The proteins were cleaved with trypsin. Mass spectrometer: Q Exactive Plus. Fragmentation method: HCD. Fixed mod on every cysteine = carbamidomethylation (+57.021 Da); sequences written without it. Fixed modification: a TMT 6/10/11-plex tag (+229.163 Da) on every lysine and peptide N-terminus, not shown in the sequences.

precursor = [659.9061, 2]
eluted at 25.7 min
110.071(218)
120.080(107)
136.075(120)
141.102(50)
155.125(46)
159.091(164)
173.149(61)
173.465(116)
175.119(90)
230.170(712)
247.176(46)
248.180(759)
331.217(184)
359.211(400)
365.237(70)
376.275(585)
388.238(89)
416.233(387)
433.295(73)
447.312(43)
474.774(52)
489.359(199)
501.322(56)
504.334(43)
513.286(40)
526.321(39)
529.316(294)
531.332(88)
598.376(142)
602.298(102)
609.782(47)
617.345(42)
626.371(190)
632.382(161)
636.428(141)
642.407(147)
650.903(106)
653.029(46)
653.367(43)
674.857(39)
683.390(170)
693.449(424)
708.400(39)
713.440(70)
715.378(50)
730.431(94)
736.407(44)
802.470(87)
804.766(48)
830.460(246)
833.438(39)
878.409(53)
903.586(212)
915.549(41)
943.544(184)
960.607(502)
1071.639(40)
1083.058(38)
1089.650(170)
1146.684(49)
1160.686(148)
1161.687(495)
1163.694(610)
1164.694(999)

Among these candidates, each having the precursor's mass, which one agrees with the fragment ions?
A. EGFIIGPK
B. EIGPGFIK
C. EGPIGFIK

C

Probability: 99%
Explained peaks:
y1: 376.28
y2: 489.36
y3: 636.43
y4: 693.45
y6: 903.59
y7: 960.61
b1: 359.21
b2: 416.23
b3: 513.29
b4: 626.37
b5: 683.39
b6: 830.46
b7: 943.54
a1: 331.22
a2: 388.24
a4: 598.38
a6: 802.47
a7: 915.55
precursor-H2O 2+: 650.90
imm F: 120.08
cleaved tag: 230.17